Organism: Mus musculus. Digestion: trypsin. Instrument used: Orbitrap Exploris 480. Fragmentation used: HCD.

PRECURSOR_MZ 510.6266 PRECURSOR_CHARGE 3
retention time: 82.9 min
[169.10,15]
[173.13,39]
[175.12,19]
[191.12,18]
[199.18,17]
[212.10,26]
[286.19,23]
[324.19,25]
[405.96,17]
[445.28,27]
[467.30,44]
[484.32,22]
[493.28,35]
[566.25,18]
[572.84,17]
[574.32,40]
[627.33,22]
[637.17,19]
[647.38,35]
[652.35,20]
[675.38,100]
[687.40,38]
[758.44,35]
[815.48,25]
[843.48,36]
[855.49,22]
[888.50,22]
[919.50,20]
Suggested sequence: LRELYPALEGQLK - very likely
Mods: none
Monoisotopic mass: 1528.8613 Da
Precursor error: -2.2 ppm
Intensity explained: 50%
Bond coverage: 5 of 12
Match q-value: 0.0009
Organism: Mus musculus
Residues the ladder does not order: L1-Y5, G10-K13
Assigned peaks:
169.10: int. PA
445.28: y4
574.32: y5
627.33: b11-NH3^2
647.38: a5
675.38: b5
687.40: y6
758.44: y7
815.48: a7
843.48: b7
855.49: y8